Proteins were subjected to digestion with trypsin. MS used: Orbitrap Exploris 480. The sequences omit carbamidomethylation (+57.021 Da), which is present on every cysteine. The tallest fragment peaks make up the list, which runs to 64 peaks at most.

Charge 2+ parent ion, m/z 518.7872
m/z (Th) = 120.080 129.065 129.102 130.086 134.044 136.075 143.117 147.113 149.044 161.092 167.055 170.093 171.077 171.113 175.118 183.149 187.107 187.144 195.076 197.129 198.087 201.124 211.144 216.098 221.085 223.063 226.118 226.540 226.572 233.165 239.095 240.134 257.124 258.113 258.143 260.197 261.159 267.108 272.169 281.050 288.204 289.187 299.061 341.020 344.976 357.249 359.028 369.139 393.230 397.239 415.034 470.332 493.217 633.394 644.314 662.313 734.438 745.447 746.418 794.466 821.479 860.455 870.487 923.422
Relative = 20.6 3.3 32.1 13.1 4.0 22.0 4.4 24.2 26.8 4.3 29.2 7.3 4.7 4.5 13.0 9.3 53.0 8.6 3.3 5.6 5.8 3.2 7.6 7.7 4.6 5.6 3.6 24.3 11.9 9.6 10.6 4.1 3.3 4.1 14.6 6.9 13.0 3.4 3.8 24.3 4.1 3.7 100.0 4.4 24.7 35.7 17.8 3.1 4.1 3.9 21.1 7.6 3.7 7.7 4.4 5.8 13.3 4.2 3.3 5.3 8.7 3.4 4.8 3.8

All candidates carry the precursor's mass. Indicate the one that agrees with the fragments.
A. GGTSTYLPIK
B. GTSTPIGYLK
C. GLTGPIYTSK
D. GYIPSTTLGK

Choose A, GGTSTYLPIK.

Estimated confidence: confident
Peak identities: 147.113: y1, 260.197: y2, 357.249: y3, 470.332: y4, 633.394: y5, 734.438: y6, 821.479: y7, 216.098: b3, 129.102: y1-H2O, 130.086: y1-NH3, 198.087: b3-H2O, 662.313: b7-H2O, 136.075: immonium Y